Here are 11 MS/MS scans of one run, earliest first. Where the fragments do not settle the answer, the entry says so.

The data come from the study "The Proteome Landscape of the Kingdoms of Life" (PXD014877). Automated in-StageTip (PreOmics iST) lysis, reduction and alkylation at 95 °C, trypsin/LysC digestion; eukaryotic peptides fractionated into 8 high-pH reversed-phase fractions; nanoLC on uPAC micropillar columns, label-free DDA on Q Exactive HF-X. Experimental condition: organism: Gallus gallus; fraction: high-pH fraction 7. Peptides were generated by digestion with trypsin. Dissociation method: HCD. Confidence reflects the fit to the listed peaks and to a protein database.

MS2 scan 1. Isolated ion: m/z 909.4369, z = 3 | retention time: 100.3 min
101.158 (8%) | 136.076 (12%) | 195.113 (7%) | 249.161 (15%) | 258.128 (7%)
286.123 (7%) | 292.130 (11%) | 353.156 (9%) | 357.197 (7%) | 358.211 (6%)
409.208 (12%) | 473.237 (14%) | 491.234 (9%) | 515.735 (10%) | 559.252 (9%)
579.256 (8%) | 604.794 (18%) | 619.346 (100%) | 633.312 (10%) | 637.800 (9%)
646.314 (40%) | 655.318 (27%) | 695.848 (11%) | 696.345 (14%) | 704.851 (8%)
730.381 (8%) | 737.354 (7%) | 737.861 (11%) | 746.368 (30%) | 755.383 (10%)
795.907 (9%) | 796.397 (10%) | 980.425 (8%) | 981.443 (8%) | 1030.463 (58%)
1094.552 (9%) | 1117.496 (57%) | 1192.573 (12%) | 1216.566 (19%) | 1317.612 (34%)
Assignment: unassigned

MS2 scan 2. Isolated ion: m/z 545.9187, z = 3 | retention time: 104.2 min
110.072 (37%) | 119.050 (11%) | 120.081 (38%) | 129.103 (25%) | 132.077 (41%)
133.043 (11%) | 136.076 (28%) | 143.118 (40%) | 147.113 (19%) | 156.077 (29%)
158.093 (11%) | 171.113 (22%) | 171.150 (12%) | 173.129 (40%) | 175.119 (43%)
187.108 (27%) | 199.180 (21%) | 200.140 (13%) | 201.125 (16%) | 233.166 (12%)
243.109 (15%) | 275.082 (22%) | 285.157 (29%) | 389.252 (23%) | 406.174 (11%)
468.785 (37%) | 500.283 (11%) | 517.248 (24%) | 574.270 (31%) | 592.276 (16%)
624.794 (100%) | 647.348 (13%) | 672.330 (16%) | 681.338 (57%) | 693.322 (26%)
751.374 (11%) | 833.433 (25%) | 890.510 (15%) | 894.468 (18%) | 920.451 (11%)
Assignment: NC(+57.02)LTNFH(+57.02)GMDLTR
Reliability: uncertain, 55%
Next best: NC(+57.02)LTNFHGM(+57.02)DLTR - outside chance, 10%; NC(+57.02)LTNFHGMD(+57.02)LTR - outside chance, 5%
Peak labels, taking the likeliest candidate: y(10)^2+ 624.79 | y(11)^2+ 681.34 | y(1) 175.12 | immonium F 120.08 | immonium H 110.07 | y(9)^2+ 574.27 | y(8)^2+ 517.25 | y(3) 389.25 | b(2) 275.08 | y(11)-H2O^2+ 672.33 | y(1)-NH3 158.09 | immonium C(cam) 133.04

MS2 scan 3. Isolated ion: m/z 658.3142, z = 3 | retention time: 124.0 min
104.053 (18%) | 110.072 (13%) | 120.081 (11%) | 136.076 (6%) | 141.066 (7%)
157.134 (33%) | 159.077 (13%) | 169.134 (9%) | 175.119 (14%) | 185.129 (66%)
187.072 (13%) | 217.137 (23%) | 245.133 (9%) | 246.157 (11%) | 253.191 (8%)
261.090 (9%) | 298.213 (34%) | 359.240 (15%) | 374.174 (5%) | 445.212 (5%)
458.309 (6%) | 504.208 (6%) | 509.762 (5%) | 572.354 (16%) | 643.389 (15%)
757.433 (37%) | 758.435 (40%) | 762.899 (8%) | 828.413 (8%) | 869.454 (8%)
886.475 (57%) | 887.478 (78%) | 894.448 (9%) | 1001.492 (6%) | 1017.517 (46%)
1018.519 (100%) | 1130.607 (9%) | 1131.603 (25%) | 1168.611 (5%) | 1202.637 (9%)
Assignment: GEMMDLQHGSLFLQ(+0.98)THK
Reliability: uncertain, 45%
Peak labels: immonium M 104.05 | b(2) 187.07 | immonium H 110.07 | a(2) 159.08 | immonium F 120.08 | y(13)^2+ 762.90 | y(14)^2+ 828.41 | y(10) 1168.61

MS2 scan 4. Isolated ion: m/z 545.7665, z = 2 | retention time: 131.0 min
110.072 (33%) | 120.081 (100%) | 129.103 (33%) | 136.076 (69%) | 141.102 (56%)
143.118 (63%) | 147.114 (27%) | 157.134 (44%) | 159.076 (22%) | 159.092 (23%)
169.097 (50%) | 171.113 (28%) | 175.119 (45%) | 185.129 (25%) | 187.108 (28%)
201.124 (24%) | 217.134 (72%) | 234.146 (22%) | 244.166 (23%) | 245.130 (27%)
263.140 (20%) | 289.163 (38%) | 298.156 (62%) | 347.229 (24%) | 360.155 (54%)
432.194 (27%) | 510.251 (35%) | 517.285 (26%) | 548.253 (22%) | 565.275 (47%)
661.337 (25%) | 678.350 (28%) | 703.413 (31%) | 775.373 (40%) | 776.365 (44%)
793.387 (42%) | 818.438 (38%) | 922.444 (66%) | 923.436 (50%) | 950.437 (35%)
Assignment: APFD(-18.01)LFENR
Reliability: probable, 85%
Modifications: dehydration on D4
Chemical formula: C51H71N13O14
Precursor mass error: -5.4 ppm
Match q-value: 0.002
Peak labels: immonium F 120.08 | y(7) 922.44 | b(3)-H2O 298.16 | a(2) 141.10 | b(2) 169.10 | y(4) 565.28 | y(1) 175.12 | y(6) 775.37 | y(2) 289.16 | y(8)^2+ 510.25 | y(5)-NH3 661.34 | y(4)-NH3 548.25

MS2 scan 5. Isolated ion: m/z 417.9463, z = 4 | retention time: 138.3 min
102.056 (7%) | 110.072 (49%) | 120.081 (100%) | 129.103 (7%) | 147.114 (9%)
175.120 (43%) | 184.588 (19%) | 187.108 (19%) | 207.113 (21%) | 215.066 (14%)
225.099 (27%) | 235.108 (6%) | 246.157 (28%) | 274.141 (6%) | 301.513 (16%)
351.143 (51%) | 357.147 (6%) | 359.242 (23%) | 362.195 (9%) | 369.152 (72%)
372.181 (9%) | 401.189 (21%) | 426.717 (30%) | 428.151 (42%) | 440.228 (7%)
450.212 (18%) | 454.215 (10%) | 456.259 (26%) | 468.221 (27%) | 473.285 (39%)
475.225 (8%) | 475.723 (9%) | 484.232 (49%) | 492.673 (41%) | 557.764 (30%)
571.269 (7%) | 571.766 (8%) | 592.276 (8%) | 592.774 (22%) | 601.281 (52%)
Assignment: HSGSVSFDEIVNIAR, carrying a calcium ion in place of two protons (+37.947 Da) at an undetermined site
Reliability: probable, 90%
Peak labels: immonium F 120.08 | b(4) 369.15 | y(10)^2+ 601.28 | b(4)-H2O 351.14 | immonium H 110.07 | y(8)^2+ 484.23 | y(1) 175.12 | b(9)^2+ 492.67 | y(4) 473.29 | y(9)^2+ 557.76 | y(7)^2+ 426.72 | y(2) 246.16 | b(2) 225.10 | b(5) 468.22 | y(4)-NH3 456.26 | y(3) 359.24 | y(10)-NH3^2+ 592.77 | int. SF-CO 207.11 | int. SV 187.11 | b(5)-H2O 450.21 | y(8)-NH3^2+ 475.72 | y(8)-H2O^2+ 475.23 | y(10)-H2O^2+ 592.28 | a(5) 440.23 | int. SVS 274.14 | int. SF 235.11

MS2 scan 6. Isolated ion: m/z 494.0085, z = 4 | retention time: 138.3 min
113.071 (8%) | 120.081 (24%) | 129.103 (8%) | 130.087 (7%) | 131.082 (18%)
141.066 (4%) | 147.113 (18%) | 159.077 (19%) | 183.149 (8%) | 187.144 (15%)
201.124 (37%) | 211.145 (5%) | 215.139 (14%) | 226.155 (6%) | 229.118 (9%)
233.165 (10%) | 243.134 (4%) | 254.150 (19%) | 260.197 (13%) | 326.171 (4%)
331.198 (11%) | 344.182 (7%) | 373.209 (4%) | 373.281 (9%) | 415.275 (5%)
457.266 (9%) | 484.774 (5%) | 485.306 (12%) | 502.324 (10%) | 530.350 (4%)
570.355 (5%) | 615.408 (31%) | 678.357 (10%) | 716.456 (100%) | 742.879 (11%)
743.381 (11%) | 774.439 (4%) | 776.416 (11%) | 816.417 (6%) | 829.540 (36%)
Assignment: DILFEGGPRPW(+3.99)IQEPSK
Reliability: outside chance, 35%
Peak labels: a(2) 201.12 | immonium F 120.08 | y(1) 147.11 | y(3) 331.20 | y(13)^2+ isotope 743.38 | y(13)^2+ 742.88 | y(12)^2+ 678.36 | b(2) 229.12 | y(1)-H2O 129.10 | y(1)-NH3 130.09 | y(14)^2+ 816.42

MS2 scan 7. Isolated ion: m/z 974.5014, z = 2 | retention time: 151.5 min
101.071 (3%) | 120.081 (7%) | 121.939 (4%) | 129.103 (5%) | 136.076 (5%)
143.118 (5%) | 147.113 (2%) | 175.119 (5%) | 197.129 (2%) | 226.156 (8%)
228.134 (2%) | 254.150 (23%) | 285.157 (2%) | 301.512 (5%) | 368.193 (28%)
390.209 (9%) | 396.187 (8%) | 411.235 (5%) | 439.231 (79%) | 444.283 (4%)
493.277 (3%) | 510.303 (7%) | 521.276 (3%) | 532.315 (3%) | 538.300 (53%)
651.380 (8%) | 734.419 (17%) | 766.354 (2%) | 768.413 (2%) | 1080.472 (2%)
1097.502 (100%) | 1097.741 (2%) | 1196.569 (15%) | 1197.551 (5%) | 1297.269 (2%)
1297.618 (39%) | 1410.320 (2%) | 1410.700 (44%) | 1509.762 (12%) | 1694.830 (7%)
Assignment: (+26.02)-VQNAVITVPAYFNDSQR
Reliability: probable, 90%
Modifications: an acetaldehyde adduct on the N-terminus
Precursor mass error: +1.7 ppm
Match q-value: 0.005
Peak labels: y(9) 1097.50 | b(4) 439.23 | b(5) 538.30 | y(12) 1410.70 | y(11) 1297.62 | b(3) 368.19 | b(2) 254.15 | b(7)-H2O 734.42 | y(10) 1196.57 | y(13) 1509.76 | y(3) 390.21 | a(2) 226.16 | b(6) 651.38 | immonium F 120.08 | a(5) 510.30 | immonium Y 136.08 | a(4) 411.24 | y(1) 175.12 | b(5)-NH3 521.28 | immonium Q 101.07 | y(6) 766.35 | y(9)-NH3 1080.47 | int. NAV 285.16 | int. VP 197.13

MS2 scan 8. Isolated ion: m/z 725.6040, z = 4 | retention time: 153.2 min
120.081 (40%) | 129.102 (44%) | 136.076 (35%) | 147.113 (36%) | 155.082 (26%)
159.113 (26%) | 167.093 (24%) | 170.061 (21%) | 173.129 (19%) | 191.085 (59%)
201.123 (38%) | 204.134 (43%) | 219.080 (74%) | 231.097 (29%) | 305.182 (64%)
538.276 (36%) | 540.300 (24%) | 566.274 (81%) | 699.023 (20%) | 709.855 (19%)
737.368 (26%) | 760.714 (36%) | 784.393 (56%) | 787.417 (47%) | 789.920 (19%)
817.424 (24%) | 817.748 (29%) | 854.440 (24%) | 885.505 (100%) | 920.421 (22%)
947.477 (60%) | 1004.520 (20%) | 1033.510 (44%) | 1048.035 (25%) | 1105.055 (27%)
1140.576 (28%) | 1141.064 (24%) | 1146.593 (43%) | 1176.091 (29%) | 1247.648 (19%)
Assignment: M(+15.99)ATEVAADSLGEEWKGYVVRISGGNDK at M+1
Reliability: probable, 90%
Modifications: oxidation on M1
Chemical formula: C124H196N34O44S
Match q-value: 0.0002
Peak labels: b(2) 219.08 | y(17)^2+ 947.48 | a(2) 191.09 | y(22)^3+ 784.39 | y(1)-H2O 129.10 | y(21)^3+ 760.71 | y(1) 147.11 | immonium Y 136.08 | y(22)^2+ 1176.09 | y(21)^2+ 1140.58 | b(20)^2+ 1105.06 | b(2)-CH4SO 155.08 | y(15)^2+ 854.44 | y(23)^3+ 817.42 | y(12)-NH3 1247.65 | y(14)^2+ 789.92

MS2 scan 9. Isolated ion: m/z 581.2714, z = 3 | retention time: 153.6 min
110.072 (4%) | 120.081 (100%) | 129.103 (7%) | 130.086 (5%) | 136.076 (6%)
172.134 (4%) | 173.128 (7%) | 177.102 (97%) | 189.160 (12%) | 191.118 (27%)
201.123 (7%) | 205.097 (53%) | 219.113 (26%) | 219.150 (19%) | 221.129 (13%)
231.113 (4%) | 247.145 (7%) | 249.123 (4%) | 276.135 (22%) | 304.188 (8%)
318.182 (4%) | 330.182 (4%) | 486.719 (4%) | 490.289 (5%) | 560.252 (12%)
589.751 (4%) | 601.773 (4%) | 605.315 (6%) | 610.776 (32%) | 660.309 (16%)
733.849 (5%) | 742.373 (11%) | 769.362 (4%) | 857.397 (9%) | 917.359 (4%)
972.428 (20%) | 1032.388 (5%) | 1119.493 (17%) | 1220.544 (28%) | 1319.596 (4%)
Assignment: GFAFVEFETQ(-17.03)EQAQK
Reliability: outside chance, 10%
Next best: GFAFVEFETQEQ(-17.03)AQK - outside chance, 10%; GFAFVEFETQEQAQ(-17.03)K - outside chance, 10%
Peak labels, taking the likeliest candidate: immonium F 120.08 | a(2) 177.10 | b(2) 205.10 | y(10)^2+ 610.78 | y(10) 1220.54 | int. FA-CO 191.12 | int. FA 219.11 | b(3) 276.14 | int. FV-CO 219.15 | y(11)^2+ 660.31 | int. FV 247.15 | y(1)-H2O 129.10 | y(12)^2+ 733.85 | y(1)-NH3 130.09 | int. AFV 318.18 | y(13)^2+ 769.36 | y(10)-H2O^2+ 601.77

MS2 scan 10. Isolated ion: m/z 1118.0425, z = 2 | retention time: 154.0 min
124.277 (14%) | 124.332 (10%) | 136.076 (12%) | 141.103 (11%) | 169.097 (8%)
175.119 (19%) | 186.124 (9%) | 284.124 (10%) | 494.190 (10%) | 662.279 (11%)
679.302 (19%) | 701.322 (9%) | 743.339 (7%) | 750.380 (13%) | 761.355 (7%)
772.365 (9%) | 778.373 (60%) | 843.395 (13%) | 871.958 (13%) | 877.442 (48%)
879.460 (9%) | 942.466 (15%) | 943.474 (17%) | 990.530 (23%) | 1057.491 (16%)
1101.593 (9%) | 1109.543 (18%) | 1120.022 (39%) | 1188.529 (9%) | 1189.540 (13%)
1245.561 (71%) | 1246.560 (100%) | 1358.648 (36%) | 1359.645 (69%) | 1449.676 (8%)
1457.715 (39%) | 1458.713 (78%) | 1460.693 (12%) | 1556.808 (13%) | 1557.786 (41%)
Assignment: AGYSDK(+57.02)VVIGMDVAASEFYR
Reliability: favoured, 70%
Peak labels: y(11) isotope 1246.56 | y(11) 1245.56 | b(7) 778.37 | b(8) 877.44 | y(13) 1457.72 | y(12) 1358.65 | b(9) 990.53 | b(6) 679.30 | y(1) 175.12 | precursor-NH3^2+ 1109.54 | y(8) isotope 943.47 | y(9) 1057.49 | y(8) 942.47 | a(7) 750.38 | y(14) 1556.81 | y(7) 843.40 | y(10) isotope 1189.54 | immonium Y 136.08 | b(6)-NH3 662.28 | b(5) 494.19 | y(10) 1188.53 | y(5) 701.32 | y(6) 772.37 | b(7)-NH3 761.36

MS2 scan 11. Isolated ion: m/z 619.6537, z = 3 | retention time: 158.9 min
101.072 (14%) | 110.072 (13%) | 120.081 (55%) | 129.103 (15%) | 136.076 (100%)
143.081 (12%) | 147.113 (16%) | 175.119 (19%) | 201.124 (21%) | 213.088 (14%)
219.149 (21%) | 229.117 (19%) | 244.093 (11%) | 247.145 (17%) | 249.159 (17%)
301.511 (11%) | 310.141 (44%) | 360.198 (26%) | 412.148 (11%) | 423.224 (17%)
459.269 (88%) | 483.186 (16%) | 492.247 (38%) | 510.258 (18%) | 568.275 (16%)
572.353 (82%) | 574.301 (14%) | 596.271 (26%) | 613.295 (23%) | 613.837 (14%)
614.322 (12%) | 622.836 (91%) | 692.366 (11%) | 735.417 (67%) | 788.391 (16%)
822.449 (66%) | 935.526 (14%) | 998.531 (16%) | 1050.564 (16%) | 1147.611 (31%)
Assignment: AANN(+0.98)GALPPDLSYIVNAR
Reliability: uncertain, 60%
Next best: AAN(+0.98)NGALPPDLSYIVNAR - outside chance, 35%
Peak labels, taking the likeliest candidate: immonium Y 136.08 | y(11)^2+ 622.84 | y(4) 459.27 | y(5) 572.35 | y(6) 735.42 | y(7) 822.45 | int. PPD 310.14 | y(10) 1147.61 | b(7)-NH3 596.27 | y(3) 360.20 | b(7) 613.30 | int. LS 201.12 | int. DL 229.12 | y(1) 175.12 | int. PPDLS 510.26 | int. LPPD 423.22 | b(6)-NH3 483.19 | y(9) 1050.56 | int. PD 213.09 | y(8) 935.53 | y(11)-H2O^2+ 613.84 | y(11)-NH3^2+ 614.32 | b(2) 143.08 | int. N(+0.98)GA 244.09 | b(5)-NH3 412.15